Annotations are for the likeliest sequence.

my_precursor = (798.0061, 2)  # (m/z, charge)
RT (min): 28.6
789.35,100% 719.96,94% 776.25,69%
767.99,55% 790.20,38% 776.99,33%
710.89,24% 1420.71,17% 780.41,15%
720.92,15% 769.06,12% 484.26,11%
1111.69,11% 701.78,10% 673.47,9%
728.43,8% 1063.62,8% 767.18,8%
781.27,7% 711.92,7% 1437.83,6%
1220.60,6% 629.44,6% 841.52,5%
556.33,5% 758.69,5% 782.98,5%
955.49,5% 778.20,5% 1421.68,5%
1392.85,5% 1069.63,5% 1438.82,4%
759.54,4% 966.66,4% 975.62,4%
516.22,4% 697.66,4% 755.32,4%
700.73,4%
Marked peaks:
y4 484.26
b3 516.22
b8^2 556.33
b4 629.44
b11^2 710.89
b5 728.43
precursor-18^2 789.35
b6 841.52
b7 955.49
y8 966.66
b8 1111.69
a11 1392.85
b11 1420.71
b11 M+1 1421.68
Peptide candidates:
- (tmt)-QTGIVLNRPVLR, 0.99
Chemical formula: C68[13C]4H128N21[15N]O18
Intensity explained: 33%
Bond coverage: 7 of 11
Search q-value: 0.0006
Source protein: Splicing factor 3B subunit 2 (Sf3b2, Q3UJB0)
Organism: Mus musculus

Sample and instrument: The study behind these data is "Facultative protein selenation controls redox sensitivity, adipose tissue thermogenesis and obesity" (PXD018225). Species: Mus musculus. Cleavage enzyme: trypsin. Instrument: LTQ Orbitrap Velos (fragmentation by CID). Expect fragment mass errors of up to 0.5 m/z.